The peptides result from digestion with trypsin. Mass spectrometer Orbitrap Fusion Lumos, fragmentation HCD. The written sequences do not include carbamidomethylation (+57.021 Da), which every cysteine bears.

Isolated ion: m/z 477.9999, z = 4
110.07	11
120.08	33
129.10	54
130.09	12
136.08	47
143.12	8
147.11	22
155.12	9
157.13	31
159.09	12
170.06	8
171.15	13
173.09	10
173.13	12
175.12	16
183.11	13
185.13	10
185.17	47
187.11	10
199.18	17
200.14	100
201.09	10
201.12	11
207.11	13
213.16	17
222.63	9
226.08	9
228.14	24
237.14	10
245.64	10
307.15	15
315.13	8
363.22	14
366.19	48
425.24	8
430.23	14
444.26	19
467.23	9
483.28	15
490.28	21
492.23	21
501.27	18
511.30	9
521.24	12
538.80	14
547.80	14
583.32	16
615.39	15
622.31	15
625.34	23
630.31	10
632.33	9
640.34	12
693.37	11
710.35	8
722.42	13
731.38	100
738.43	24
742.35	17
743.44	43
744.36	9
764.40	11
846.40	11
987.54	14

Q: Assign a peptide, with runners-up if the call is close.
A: AKETAENAENLLNHNLK
Assignment confidence: 0.99

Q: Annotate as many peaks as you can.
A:
110.07	imm(H)
129.10	y1-H2O
130.09	y1-NH3
147.11	y1
183.11	b2-NH3
200.14	b2
307.15	b6-NH3 2+
315.13	AEN internal
430.23	b4
483.28	y8 2+
501.27	b5
511.30	y4
538.80	y9-H2O 2+
547.80	y9 2+
583.32	y10 2+
625.34	y5
630.31	b6
640.34	y11 2+
731.38	y13-H2O 2+
738.43	y6
744.36	b7

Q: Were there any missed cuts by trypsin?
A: Uncut after K2; total 1.

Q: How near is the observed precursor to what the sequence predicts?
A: With a calculated m/z of 477.9998, the error comes to +0.2 ppm.

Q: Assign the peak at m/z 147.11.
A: m/z 147.11, ion y1, the last residue (K), charge 1+.

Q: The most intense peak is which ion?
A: m/z 731.38 corresponds to y13-H2O 2+, i.e. the last 13 residues (AENAENLLNHNLK), charge 2+ after loss of water.